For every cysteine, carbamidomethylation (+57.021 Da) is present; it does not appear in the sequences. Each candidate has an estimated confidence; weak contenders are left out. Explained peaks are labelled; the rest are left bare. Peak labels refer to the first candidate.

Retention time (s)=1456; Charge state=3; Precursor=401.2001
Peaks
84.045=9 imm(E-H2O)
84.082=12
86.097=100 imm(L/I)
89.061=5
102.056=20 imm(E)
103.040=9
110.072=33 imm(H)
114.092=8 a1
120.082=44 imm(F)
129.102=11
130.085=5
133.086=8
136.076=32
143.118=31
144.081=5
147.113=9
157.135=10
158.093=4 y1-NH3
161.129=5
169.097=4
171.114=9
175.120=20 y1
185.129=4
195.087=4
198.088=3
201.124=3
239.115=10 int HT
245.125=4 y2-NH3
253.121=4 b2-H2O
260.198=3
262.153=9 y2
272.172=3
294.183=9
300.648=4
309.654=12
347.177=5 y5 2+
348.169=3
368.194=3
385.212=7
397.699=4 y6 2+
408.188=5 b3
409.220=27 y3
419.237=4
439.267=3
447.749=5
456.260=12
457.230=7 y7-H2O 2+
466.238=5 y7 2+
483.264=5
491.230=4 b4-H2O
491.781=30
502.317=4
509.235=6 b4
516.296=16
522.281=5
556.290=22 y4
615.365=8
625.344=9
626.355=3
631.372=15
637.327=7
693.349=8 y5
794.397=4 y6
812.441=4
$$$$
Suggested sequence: (fo)-LEHTHFFSR
Estimated confidence: 85%
Modifications: formylation on the N-terminus | Theoretical neutral mass: 1200.5676 Da | Error: +9.0 ppm | Bonds covered: 7 of 8 | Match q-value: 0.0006 | Order not shown by the fragments: L1-E2

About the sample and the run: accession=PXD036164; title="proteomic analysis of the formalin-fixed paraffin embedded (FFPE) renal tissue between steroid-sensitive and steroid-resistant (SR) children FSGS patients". Source species: Homo sapiens. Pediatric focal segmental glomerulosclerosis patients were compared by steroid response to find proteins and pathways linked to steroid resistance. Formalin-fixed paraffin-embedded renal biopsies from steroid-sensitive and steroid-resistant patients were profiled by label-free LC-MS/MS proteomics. The sample: material: kidney biopsy, formalin-fixed paraffin-embedded; clinical group: focal segmental glomerulosclerosis (children). The peptides result from digestion with trypsin. Spectra were acquired by HCD fragmentation; the instrument was Q Exactive HF.